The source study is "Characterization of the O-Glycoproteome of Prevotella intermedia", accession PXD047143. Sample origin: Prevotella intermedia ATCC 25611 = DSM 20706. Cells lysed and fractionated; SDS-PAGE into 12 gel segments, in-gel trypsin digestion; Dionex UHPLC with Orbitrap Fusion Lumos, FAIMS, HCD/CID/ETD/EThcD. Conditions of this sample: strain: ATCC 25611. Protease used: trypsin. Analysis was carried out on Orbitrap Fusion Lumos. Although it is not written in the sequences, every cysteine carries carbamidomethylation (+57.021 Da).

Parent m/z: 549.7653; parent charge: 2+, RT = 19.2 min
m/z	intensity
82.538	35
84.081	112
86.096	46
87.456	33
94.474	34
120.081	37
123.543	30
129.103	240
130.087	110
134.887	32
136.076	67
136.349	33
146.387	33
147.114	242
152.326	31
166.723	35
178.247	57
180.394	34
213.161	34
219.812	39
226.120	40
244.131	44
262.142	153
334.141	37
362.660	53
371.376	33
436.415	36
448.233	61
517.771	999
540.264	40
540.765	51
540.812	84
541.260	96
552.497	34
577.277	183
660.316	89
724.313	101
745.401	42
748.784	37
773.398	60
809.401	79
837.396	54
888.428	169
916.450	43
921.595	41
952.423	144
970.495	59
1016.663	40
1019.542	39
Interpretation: RYQEM(ox)IDK
Assignment confidence: very strong, 99%
Precursor error: -1.4 ppm; Matched intensity: 74%; Backbone bonds with an ion: 5 of 7; Observed mass: 1097.516 Da; Order not shown by the fragments: R1-Q3
Fragment assignments:
517.771 precursor-CH4SO(2+)
147.114 y1
129.103 y1-H2O
577.277 b4
888.428 b7-CH4SO
262.142 y2
952.423 b7
84.081 imm. K-NH3
130.087 y1-NH3
724.313 b5
541.260 precursor-NH3(2+)
660.316 b5-CH4SO
809.401 a6
136.076 imm. Y
448.233 b3
773.398 b6-CH4SO
837.396 b6
362.660 b5(2+)
540.765 precursor-H2O(2+)
86.096 imm. L/I
244.131 y2-H2O